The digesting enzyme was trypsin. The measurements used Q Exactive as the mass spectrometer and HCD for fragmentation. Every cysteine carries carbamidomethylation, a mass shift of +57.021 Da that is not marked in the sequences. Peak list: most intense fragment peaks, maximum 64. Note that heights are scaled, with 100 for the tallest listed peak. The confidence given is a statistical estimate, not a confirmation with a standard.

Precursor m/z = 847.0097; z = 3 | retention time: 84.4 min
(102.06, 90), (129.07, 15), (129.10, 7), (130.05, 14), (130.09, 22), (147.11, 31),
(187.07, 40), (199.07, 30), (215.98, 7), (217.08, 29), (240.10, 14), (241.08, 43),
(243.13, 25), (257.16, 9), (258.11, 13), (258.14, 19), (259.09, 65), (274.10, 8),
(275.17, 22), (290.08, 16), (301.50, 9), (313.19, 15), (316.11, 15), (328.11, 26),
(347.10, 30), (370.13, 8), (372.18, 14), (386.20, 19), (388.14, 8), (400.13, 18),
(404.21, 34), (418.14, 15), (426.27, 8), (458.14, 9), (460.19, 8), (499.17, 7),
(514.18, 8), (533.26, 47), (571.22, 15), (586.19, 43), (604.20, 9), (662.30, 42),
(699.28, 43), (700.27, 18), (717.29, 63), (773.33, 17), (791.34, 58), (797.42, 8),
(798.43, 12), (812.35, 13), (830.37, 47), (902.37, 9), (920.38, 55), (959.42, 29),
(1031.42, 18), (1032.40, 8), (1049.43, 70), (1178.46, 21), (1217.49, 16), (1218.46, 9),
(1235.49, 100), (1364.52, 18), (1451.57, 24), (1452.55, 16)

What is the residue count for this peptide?
21 residues.

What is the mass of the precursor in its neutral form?
From (m/z − 1.00728) × 3 we get 2538.007 Da.

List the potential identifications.
EQCEGLLEESEGEEEEEEEQK
P(correct): 0.99

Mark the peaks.
147.11 y1; 275.17 y2; 404.21 y3; 533.26 y4; 662.30 y5; 791.34 y6; 920.38 y7; 1049.43 y8; 1178.46 y9; 1235.49 y10; 1364.52 y11; 1451.57 y12; 258.11 b2; 418.14 b3; 604.20 b5; 717.29 b6; 830.37 b7; 959.42 b8; 129.10 y1-H2O; 130.09 y1-NH3; 257.16 y2-H2O; 258.14 y2-NH3; 386.20 y3-H2O; 773.33 y6-H2O; 902.37 y7-H2O; 1031.42 y8-H2O; 1032.40 y8-NH3; 1217.49 y10-H2O; 1218.46 y10-NH3; 240.10 b2-H2O; 241.08 b2-NH3; 400.13 b3-H2O; 586.19 b5-H2O; 699.28 b6-H2O; 812.35 b7-H2O; 102.06 a1; 187.07 internal EG; 199.07 internal ES-H2O; 217.08 internal ES; 243.13 internal LE; 259.09 internal EE; 274.10 internal SEG; 290.08 internal CE; 316.11 internal EGE; 347.10 internal CEG; 370.13 internal EEE-H2O; 372.18 internal LEE; 388.14 internal EEE; 460.19 internal CEGL

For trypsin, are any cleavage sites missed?
No missed cleavages.